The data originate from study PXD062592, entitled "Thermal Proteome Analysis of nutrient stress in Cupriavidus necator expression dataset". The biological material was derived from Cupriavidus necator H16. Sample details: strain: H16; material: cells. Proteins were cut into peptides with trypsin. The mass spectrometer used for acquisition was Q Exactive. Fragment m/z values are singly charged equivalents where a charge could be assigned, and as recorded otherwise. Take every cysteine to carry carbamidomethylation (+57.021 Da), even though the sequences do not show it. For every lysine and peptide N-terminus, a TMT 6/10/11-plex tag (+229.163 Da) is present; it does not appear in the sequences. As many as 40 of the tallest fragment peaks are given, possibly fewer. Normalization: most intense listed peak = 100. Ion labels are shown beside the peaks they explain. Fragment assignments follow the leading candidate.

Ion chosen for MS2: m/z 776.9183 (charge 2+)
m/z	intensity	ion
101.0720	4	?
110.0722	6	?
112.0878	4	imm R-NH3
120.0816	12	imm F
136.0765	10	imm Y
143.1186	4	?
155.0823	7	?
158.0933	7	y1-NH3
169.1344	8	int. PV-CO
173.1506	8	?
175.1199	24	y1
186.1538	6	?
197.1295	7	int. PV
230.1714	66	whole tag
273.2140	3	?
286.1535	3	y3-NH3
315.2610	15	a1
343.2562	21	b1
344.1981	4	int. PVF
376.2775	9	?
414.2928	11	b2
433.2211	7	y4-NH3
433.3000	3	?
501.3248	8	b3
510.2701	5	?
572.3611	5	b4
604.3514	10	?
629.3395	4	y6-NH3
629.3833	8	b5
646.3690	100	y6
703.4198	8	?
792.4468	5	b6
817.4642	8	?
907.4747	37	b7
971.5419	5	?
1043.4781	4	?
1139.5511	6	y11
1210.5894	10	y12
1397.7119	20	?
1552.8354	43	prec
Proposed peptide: IASAGYDPVFGAR
Confidence: secure
PTMs: only the fixed ones
Theoretical neutral mass: 1551.8248 Da
Share of listed intensity explained: 79%
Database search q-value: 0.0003
Source protein: Chaperone protein ClpB (clpB1, Q0K9H5)
Location: 805-817
Stretches of unproven order: P8-A12